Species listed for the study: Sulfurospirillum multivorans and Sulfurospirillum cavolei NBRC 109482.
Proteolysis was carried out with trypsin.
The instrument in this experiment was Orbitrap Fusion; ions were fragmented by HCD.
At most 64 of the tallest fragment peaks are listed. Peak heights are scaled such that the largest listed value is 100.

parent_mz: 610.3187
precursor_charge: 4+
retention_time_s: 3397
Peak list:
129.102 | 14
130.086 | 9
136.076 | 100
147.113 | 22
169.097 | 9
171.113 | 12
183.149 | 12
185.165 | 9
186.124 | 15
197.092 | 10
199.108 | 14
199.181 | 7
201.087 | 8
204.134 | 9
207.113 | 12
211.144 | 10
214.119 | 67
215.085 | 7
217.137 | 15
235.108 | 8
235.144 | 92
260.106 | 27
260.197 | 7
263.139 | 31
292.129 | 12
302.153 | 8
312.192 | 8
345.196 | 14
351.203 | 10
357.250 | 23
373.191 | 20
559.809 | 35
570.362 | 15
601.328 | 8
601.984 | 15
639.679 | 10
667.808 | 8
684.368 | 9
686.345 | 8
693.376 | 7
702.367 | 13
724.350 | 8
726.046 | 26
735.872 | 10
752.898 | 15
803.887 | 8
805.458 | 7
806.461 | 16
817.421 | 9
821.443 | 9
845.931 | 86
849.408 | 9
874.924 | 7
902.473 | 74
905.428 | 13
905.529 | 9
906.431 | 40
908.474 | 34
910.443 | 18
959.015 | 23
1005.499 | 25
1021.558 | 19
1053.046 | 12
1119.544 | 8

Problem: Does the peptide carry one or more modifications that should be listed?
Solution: Modifications to report: none.

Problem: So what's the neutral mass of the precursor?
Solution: 2437.246 Da, calculated as (m/z − 1.00728) × 4.

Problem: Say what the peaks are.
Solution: 147.113 = y1 +K | 260.197 = y2 +I | 357.250 = y3 +P | 570.362 = y5 +VN | 684.368 = y12(2+) | 752.898 = y13(2+) +H | 817.421 = y14(2+) +E | 845.931 = y15(2+) +G | 902.473 = y16(2+) +I | 601.984 = y16(3+) | 959.015 = y17(2+) +I | 639.679 = y17(3+) | 1053.046 = y19(2+) +GM | 702.367 = y19(3+) | 726.046 = y20(3+) +A | 263.139 = b2 +VY | 129.102 = y1-18 | 130.086 = y1-17 | 373.191 = b4-18 | 235.144 = a2 | 171.113 = int(IG) | 183.149 = int(PI-28) | 186.124 = int(VN-28) | 207.113 = int(YA-28) | 211.144 = int(PI) | 214.119 = int(VN) | 235.108 = int(YA) | 260.106 = int(AGM) | 292.129 = int(YAG) | 302.153 = int(GMI) | 136.076 = Y immonium

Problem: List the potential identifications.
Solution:
- VYAGMIIGEHSRPNDLDVNPIK (confidence 99%)

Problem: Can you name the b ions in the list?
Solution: b2.